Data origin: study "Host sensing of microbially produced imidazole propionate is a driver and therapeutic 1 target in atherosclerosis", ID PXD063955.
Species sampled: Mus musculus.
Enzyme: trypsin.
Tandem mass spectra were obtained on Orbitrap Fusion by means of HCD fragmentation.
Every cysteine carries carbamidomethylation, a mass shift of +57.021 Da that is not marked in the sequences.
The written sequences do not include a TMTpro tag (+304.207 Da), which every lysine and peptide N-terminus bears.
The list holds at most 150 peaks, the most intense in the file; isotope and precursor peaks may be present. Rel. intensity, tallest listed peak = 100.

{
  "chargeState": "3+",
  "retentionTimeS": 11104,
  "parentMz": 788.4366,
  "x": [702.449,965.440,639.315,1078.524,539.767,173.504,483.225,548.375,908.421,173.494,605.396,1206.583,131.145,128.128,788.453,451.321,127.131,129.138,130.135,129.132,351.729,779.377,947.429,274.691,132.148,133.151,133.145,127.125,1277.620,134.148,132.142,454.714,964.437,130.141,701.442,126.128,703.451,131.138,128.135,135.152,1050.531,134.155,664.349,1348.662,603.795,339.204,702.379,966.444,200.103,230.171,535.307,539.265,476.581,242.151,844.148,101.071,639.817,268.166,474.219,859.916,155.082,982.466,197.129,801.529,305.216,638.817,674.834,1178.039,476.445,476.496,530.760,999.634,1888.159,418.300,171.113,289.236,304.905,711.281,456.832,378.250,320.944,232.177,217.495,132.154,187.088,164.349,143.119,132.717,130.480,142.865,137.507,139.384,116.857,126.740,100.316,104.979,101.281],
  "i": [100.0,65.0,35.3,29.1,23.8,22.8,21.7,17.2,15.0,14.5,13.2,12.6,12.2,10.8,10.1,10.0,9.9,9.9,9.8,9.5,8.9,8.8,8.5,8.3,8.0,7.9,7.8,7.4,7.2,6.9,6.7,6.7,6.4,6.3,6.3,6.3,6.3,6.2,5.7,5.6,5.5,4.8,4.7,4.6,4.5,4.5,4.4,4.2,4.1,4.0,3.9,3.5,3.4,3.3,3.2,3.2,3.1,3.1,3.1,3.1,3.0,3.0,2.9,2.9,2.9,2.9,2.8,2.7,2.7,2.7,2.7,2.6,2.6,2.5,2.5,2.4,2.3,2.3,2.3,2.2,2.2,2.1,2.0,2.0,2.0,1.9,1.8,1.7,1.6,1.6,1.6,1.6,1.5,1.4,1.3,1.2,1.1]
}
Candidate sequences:
- TEEDEGLQAALTVPGPK	confident, 99%
Formula: C91[13C]14H173N21[15N]4O35; Theoretical neutral mass: 2362.2877 Da; Mass error: +0.1 ppm; Share of listed intensity explained: 66%; Backbone bonds with an ion: 13 of 16; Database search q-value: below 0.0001; Source protein: Nestin (Nes, Q6P5H2); Organism: Mus musculus; Neutral mass: 2362.288 Da; Stretches of unproven order: T1-E2, L11-V13
Annotation: imm(Q) (101.071); tag reporter (126.128); tag reporter (127.125); tag reporter (127.131); tag reporter (128.128); tag reporter (128.135); tag reporter (129.132); tag reporter (129.138); tag reporter (130.135); tag reporter (130.141); tag reporter (131.138); tag reporter (131.145); tag reporter (132.142); tag reporter (132.148); tag reporter (132.154); tag reporter (133.145); tag reporter (133.151); tag reporter (134.148); tag reporter (134.155); tag reporter (135.152); internal GL-28 (143.119); internal PG (155.082); internal GL (171.113); internal VP (197.129); internal QA (200.103); internal LQ (242.151); y2^2+ (274.691); intact tag (305.216); y4^2+ (351.729); y1 (451.321); b2 (535.307); y2 (548.375); y3 (605.396); b3 (664.349); y4 (702.449); y4 13C (703.451); b4 (779.377); b5 (908.421); b6-18 (947.429); b6 (965.440); b6 13C (966.444); a7 (1050.531); b7 (1078.524); b8 (1206.583); b9 (1277.620); b10 (1348.662)